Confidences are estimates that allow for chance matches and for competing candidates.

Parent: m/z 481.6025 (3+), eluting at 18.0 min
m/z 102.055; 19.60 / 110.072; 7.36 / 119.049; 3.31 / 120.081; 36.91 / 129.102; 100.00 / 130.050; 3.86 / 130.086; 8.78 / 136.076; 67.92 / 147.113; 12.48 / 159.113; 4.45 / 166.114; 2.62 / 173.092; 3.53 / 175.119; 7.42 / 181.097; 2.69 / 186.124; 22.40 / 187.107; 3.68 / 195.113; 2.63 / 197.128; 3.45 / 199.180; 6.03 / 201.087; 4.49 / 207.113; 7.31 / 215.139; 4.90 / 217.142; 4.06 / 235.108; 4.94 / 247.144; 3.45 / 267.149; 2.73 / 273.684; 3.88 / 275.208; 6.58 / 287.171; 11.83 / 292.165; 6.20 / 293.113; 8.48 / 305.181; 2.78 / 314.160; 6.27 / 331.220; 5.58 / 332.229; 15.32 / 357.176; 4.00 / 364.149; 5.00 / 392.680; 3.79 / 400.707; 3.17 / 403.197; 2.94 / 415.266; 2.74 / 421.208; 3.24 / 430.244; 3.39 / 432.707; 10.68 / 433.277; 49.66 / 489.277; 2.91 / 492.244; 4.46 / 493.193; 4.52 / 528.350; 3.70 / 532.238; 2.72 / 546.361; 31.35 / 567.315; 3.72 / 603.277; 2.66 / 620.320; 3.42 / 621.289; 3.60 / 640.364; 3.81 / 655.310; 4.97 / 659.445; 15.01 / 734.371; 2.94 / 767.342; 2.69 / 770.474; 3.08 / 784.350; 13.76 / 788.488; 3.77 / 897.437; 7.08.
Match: YKEAYELLTGKK
Assignment confidence: 99%
Alternative assignments: none in contention
PTMs: none | Elemental formula: C67H107N15O20 | Precursor error: +2.8 ppm | Bond coverage: 11 of 11 | Protein: Phosphoribosylaminoimidazole-succinocarboxamide synthase (purC, C7GDM8) | Species: Roseburia intestinalis | Precursor neutral mass: 1441.786 Da | Order not shown by the fragments: none
Fragment ions: 129.102: y1-18 | 136.076: Imm-Y | 433.277: y4 | 546.361: y5 | 186.124: internal-GK | 102.055: Imm-E | 332.229: y3 | 659.445: y6 | 784.350: b6 | 147.113: y1 | 287.171: internal-TGK | 130.086: y1-17 | 293.113: internal-YE | 207.113: internal-AY-28 | 897.437: b7 | 275.208: y2 | 292.165: b2 | 364.149: internal-EAY | 655.310: b5 | 235.108: internal-AY | 215.139: internal-LT | 493.193: internal-EAYE | 201.087: internal-EA | 492.244: b4 | 217.142: y4^2+ | 273.684: y5^2+ | 640.364: y11^2+ | 392.680: b6^2+ | 788.488: y7 | 567.315: y10-18^2+ | 528.350: y5-18 | 173.092: internal-EA-28 | 197.128: internal-LT-18 | 421.208: b3 | 770.474: y7-18 | 403.197: b3-18 | 415.266: y4-18

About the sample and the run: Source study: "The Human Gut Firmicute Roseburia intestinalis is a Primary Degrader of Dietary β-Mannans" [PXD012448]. Species: Roseburia intestinalis L1-82. Conditions of this sample: strain: L1-82; genome: PRJNA30005; medium: YCFA with 0.5% acetylated galactoglucomannan; time: mid-exponential phase. The proteins underwent trypsin digestion. Mass spectrometer: Q Exactive. Fragmentation method: HCD.